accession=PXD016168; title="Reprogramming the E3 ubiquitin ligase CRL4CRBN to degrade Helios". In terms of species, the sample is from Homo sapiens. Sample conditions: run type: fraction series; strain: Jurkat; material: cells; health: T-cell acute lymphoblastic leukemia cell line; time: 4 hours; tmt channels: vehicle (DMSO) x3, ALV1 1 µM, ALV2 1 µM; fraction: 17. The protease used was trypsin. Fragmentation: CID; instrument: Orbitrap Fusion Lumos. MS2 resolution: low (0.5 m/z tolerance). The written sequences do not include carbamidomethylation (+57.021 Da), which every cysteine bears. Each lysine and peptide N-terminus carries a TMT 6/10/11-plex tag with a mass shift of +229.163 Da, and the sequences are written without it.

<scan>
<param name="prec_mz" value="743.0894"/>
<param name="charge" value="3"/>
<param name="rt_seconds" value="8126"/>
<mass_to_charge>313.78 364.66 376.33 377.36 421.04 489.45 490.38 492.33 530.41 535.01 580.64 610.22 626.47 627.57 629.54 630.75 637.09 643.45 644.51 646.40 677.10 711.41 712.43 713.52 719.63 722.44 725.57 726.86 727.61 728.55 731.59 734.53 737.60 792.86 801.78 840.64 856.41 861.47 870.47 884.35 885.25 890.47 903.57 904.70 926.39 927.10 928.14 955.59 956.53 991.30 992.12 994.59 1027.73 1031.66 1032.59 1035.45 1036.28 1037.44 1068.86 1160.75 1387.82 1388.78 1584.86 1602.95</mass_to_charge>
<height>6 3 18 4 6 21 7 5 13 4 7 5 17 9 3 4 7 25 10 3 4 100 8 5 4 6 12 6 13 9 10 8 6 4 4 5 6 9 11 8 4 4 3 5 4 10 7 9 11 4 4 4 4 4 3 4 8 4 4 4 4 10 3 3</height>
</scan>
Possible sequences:
1. TQAIVCQ(+0.98)QLDLTHLK (0.70)
2. TQAIVCQQ(+0.98)LDLTHLK (0.15)
3. TQ(+0.98)AIVCQQLDLTHLK (0.05)
The peaks do not settle the modification site.
Observed mass: 2226.246 Da
Identified fragments, assuming the first:
- 376.33: y1+
- 489.45: y2+
- 626.47: y3+
- 313.78: y3++
- 727.61: y4+
- 840.64: y5+
- 955.59: y6+
- 535.01: y7++
- 1584.86: y11+
- 530.41: b3+
- 643.45: b4+
- 1031.66: b7+
- 637.09: b9++
- 1387.82: b10+
- 734.53: y10-H2O++
- 725.57: b5-NH3+
- 377.36: y1+ M+1
- 490.38: y2+ M+1
- 627.57: y3+ M+1
- 644.51: b4+ M+1
- 1032.59: b7+ M+1